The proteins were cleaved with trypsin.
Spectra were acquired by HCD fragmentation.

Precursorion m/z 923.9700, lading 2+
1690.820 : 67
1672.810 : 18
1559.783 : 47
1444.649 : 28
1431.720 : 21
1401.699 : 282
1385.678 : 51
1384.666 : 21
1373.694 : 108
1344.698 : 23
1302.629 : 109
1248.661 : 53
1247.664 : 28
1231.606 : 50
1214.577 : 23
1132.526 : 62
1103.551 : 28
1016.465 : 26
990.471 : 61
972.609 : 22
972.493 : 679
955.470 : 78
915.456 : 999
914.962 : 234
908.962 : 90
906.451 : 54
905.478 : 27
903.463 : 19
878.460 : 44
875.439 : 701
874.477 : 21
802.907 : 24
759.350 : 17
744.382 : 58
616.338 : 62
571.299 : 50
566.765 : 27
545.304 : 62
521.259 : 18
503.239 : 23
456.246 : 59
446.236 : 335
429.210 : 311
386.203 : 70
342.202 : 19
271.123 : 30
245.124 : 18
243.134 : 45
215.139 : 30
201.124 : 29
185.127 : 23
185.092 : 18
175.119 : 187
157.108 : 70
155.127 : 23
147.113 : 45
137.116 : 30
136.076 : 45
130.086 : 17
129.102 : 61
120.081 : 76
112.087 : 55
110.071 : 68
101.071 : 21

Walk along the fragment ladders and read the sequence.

The precursor has m/z 923.9700 and charge 2+, which gives a neutral mass of 1845.925 Da.

y series read C-terminus first; origin at water plus a proton (19.018):
y1 175.119: +156.101 = R
y? 446.236: +271.117 = tentatively D + R, order unknown
y? 545.304: +99.068 = V
y? 616.338: +71.034 = A
y? 875.439: +259.101 = tentatively C(+57.02) + V, or M + Q, order unknown
y? 990.471: +115.032 = D
y? 1103.551: +113.080 = L/I
y? 1344.698: +241.147 = tentatively L/I + Q, order unknown
y? 1431.720: +87.022 = S
y? 1559.783: +128.063 = Q
y? 1690.820: +131.037 = M
From the last y ion up to MH+: 156.11 = R

Take a proton (1.007) as the start and read the b series from the N-terminus:
b? 503.239: +502.232 = an open gap
b? 744.382: +241.143 = tentatively L/I + Q, order unknown
b? 972.493: +228.111 = tentatively D + L/I, or E + V, or M + P, order unknown
b? 1132.526: +160.033 = C(+57.02)
b? 1302.629: +170.103 = tentatively A + V, or G + L/I, order unknown
b? 1401.699: +99.070 = V
b? 1672.810: +271.111 = tentatively D + R, order unknown
Delta (MH+ - H2O - last b): 156.11 = R

Across the two ladders, b 1132.526 to the complement of y 616.338: 99.08 = V

Putting the steps together: RMQS[241.143]LDC[+57.0215]VAV[271.111]R. This is not a full sequence. Read L as L or I.

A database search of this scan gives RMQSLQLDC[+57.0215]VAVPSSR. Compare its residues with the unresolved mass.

LQ accounts for the 241.143 gap (calc. 241.143).
PSS accounts for the 271.111 gap (calc. 271.117).
Calculated mass 1845.919 Da; observed 1845.925 Da.

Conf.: very strong
Fragment matches: 101.07 Imm-Q, 112.09 Imm-R-NH3, 157.11 y1-H2O, 175.12 y1, 185.09 internal PS, 201.12 internal SL, 245.12 y2-NH3, 271.12 b2-NH3, 429.21 y4-NH3, 446.24 y4, 503.24 b4, 545.30 y5, 566.77 b9++, 616.34 y6, 744.38 b6, 875.44 y8, 914.96 precursor-H2O++, 915.46 precursor-NH3++, 955.47 b8-NH3, 972.49 b8, 990.47 y9, 1103.55 y10, 1132.53 b9, 1302.63 b11, 1344.70 y12, 1373.69 a12, 1384.67 b12-NH3, 1401.70 b12, 1431.72 y13, 1559.78 y14, 1672.81 b15, 1690.82 y15